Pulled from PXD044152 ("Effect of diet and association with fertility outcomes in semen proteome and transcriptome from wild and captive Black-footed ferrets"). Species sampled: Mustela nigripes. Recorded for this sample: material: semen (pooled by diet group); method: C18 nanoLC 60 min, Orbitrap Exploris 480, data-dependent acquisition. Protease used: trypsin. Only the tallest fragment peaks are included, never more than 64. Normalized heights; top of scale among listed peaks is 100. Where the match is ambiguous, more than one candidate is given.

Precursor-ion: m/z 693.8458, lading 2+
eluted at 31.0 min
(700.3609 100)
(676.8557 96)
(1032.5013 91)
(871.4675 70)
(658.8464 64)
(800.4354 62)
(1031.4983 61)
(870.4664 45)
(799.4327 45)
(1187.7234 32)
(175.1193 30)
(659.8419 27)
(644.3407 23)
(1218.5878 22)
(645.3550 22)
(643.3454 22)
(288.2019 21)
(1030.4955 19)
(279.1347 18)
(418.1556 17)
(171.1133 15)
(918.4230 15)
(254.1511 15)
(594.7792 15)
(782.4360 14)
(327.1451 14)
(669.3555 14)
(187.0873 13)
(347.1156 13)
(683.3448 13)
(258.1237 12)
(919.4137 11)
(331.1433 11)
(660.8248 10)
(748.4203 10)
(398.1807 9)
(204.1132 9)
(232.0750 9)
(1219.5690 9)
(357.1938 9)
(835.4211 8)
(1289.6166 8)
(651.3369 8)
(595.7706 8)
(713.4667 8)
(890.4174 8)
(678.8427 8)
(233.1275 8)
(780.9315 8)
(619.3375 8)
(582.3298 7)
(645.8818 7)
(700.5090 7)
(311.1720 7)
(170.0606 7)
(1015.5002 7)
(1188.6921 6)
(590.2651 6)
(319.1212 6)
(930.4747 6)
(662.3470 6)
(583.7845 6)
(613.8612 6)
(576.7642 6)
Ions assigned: 175.1193 [y1 +R] | 288.2019 [y2 +L] | 643.3454 [y5 +PEE] | 700.3609 [y6 +G] | 799.4327 [y7 +V] | 870.4664 [y8 +A] | 1030.4955 [y9 +C[+57.0215]] | 171.1133 [b2 +VA] | 357.1938 [b3 +W] | 683.3448 [y6-17] | 254.1511 [internal-VGP] | 331.1433 [internal-C[+57.0215]AV] | 418.1556 [internal-AWC[+57.0215]]
Top hit: VAWC[+57.0215]AVGPEELR
Probability correct: 0.99
Could also be: none found
Mods: carbamidomethylation on C4
Elemental formula: C61H95N17O18S
Calculated mass: 1385.6762 Da
Share of listed intensity explained: 28%
Bonds covered: 8 of 11
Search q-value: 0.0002
Protein: Lactotransferrin (LTF, M3YUR9)
Residues: 367-378
Residues whose order the peaks leave open: V1-A2, P8-E10